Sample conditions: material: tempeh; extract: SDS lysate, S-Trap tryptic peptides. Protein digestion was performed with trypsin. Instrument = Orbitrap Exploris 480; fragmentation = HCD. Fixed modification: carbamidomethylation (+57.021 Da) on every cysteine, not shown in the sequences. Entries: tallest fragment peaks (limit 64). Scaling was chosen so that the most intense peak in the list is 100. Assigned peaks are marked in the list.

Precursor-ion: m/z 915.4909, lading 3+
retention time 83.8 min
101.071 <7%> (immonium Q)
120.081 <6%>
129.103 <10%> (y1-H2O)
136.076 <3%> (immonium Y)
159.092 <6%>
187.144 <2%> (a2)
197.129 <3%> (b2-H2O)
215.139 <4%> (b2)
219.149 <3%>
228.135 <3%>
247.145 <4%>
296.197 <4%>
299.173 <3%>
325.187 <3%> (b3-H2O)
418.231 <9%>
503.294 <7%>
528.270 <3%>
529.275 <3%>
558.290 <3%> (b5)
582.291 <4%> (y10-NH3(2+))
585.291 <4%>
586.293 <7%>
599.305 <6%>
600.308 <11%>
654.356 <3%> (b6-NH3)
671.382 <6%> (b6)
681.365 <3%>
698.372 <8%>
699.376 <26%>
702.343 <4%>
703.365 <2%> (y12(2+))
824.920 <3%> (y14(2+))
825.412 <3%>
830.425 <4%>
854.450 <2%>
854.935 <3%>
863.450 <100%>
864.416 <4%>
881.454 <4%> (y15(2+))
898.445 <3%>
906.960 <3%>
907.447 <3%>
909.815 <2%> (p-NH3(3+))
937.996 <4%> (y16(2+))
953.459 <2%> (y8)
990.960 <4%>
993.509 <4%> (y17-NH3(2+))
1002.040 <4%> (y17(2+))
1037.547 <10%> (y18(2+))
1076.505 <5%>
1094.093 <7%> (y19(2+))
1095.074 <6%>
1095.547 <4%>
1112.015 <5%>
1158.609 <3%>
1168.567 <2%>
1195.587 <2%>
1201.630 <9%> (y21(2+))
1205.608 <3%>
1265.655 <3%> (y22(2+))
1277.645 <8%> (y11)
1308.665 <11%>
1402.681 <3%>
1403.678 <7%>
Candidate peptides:
1. LTQSQLAQIINEKPQVIQEYESGK	possible, 45%
2. LTQSQLAQLINEKPQVIQEYESGK	possible, 45%
The I/L forms fit the peaks equally well.
Observed mass: 2743.451 Da